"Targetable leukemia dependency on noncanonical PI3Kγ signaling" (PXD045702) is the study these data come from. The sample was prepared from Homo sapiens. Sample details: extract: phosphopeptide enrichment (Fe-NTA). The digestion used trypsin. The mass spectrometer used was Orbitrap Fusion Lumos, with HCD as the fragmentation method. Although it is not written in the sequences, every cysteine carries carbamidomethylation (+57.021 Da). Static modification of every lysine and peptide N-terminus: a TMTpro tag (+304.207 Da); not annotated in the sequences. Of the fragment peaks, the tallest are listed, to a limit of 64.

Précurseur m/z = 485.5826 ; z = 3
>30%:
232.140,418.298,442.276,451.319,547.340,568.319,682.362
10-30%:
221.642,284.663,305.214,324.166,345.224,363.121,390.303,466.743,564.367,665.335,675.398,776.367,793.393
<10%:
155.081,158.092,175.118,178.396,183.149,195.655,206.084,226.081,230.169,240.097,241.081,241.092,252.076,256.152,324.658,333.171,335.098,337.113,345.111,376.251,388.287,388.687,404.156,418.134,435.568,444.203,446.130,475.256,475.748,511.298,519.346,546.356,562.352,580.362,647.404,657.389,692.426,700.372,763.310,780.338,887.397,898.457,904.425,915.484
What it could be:
1) LEQNGS[+79.9663]PLGR: 0.99
Modified residues: phosphorylation on S6
Elemental formula: C52[13C]7H101N16[15N]2O22P
Mass error: +0.6 ppm
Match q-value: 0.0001
Protein match: DNA-binding protein SATB1 (SATB1, Q01826)
Taxon: Homo sapiens
Observed mass: 1453.726 Da
Fragment matches:
175.118,y1
232.140,y2
345.224,y3
442.276,y4
221.642,y4^2
780.338,y7
418.298,b1
547.340,b2
675.398,b3
158.092,y1-17
511.298,y5-98
256.152,y5-98^2
568.319,y6-98
284.663,y6-98^2
682.362,y7-98
763.310,y7-17
657.389,b3-18
915.484,b6-98
390.303,a1
519.346,a2
647.404,a3
305.214,tag ion